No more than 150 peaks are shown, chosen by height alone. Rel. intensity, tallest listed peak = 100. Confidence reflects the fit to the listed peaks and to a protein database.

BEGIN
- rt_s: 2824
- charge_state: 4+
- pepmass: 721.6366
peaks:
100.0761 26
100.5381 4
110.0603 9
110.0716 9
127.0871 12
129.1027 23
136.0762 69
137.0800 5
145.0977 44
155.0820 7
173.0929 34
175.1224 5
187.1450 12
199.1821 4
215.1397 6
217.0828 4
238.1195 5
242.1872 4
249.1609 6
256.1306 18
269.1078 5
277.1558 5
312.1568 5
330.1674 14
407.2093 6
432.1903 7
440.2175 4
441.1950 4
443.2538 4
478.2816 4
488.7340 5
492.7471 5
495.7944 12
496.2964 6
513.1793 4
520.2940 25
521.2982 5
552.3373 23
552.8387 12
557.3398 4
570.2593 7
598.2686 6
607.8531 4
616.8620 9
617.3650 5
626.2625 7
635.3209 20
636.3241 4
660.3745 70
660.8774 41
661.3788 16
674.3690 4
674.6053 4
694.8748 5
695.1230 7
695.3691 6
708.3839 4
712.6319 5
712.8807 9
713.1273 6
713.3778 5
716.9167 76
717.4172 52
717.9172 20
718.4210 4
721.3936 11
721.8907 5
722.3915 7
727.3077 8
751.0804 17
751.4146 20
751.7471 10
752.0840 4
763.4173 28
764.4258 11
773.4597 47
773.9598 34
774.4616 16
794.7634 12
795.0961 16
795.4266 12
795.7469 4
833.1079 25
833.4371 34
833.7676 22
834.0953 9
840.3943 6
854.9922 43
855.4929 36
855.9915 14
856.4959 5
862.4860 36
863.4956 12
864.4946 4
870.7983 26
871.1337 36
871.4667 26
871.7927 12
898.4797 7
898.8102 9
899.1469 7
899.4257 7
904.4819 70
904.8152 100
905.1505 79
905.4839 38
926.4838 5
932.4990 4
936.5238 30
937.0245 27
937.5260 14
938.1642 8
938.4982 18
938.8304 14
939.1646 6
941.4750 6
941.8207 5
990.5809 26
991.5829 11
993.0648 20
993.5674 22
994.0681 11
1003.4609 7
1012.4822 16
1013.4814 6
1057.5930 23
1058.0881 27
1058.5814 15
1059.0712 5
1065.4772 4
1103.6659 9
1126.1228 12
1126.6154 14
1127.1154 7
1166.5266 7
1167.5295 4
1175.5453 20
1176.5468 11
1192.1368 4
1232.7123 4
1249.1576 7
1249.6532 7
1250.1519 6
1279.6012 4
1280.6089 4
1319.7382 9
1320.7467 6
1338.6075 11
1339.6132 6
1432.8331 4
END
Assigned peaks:
175.1224 → y1 +R
407.2093 → y3 +MT
520.2940 → y4 +I
635.3209 → y5 +D
763.4173 → y6 +K
862.4860 → y7 +V
990.5809 → y8 +K
495.7944 → y8(2+)
1103.6659 → y9 +I
552.3373 → y9(2+)
1232.7123 → y10 +E
616.8620 → y10(2+)
1319.7382 → y11 +S
660.3745 → y11(2+)
1432.8331 → y12 +L
716.9167 → y12(2+)
478.2816 → y12(3+)
773.4597 → y13(2+) +L
854.9922 → y14(2+) +Y
936.5238 → y15(2+) +Y
993.0648 → y16(2+) +L
1057.5930 → y17(2+) +E
1126.1228 → y18(2+) +H
751.0804 → y18(3+)
794.7634 → y19(3+) +M
1249.1576 → y20(2+) +D
833.1079 → y20(3+)
870.7983 → y21(3+) +L
904.4819 → y22(3+) +T
938.1642 → y23(3+) +T
173.0929 → b2 +AT
1012.4822 → b9
1175.5453 → b10 +Y
1338.6075 → b11 +Y
607.8531 → y10-H2O(2+)
155.0820 → b2-H2O
256.1306 → b3-H2O
441.1950 → b8-H2O(2+)
145.0977 → a2
187.1450 → TL-CO internal
215.1397 → TL internal
217.0828 → SE internal
242.1872 → IK internal
249.1609 → LY-CO internal
269.1078 → MH internal
277.1558 → LY internal
312.1568 → TLD-H2O internal
330.1674 → TLD internal
440.2175 → LYY internal
443.2538 → LLSE internal
513.1793 → DMHE internal
110.0716 → imm(H)
136.0762 → imm(Y)
137.0800 → imm(Y) 13C
496.2964 → y8(2+) 13C
521.2982 → y4 13C
552.8387 → y9(2+) 13C
617.3650 → y10(2+) 13C
636.3241 → y5 13C
660.8774 → y11(2+) 13C
661.3788 → y11(2+) 13C2
717.4172 → y12(2+) 13C
717.9172 → y12(2+) 13C2
718.4210 → y12(2+) 13C3
751.4146 → y18(3+) 13C
751.7471 → y18(3+) 13C2
752.0840 → y18(3+) 13C3
764.4258 → y6 13C
773.9598 → y13(2+) 13C
774.4616 → y13(2+) 13C2
795.0961 → y19(3+) 13C
795.4266 → y19(3+) 13C2
833.4371 → y20(3+) 13C
833.7676 → y20(3+) 13C2
834.0953 → y20(3+) 13C3
855.4929 → y14(2+) 13C
855.9915 → y14(2+) 13C2
856.4959 → y14(2+) 13C3
863.4956 → y7 13C
864.4946 → y7 13C2
871.1337 → y21(3+) 13C
871.4667 → y21(3+) 13C2
904.8152 → y22(3+) 13C
905.1505 → y22(3+) 13C2
905.4839 → y22(3+) 13C3
937.0245 → y15(2+) 13C
937.5260 → y15(2+) 13C2
938.4982 → y23(3+) 13C
938.8304 → y23(3+) 13C2
939.1646 → y23(3+) 13C3
991.5829 → y8 13C
993.5674 → y16(2+) 13C
994.0681 → y16(2+) 13C2
1013.4814 → b9 13C
1058.0881 → y17(2+) 13C
1058.5814 → y17(2+) 13C2
1126.6154 → y18(2+) 13C
1127.1154 → y18(2+) 13C2
1176.5468 → b10 13C
1249.6532 → y20(2+) 13C
1250.1519 → y20(2+) 13C2
1320.7467 → y11 13C
1339.6132 → b11 13C
Best hit: ATTLDMHELYYLLSEIKVKDIMTR 0.99
Modified residues: none | Elemental formula: C129H211N31O39S2 | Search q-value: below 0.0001 | From protein: CBS domain protein/ACT domain protein (DVU_2774, Q727T0) | Order not fixed by the main ion series: M22-T23

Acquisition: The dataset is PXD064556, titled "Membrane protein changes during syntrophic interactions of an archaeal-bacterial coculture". The study covers Nitratidesulfovibrio vulgaris str. Hildenborough and Methanococcus maripaludis S2. Recorded for this sample: material: whole cells; medium: CCMA medium, anaerobic, 37 °C; time: stationary phase. Digestion: trypsin. Note that the data were acquired on Orbitrap Exploris 480 with HCD fragmentation.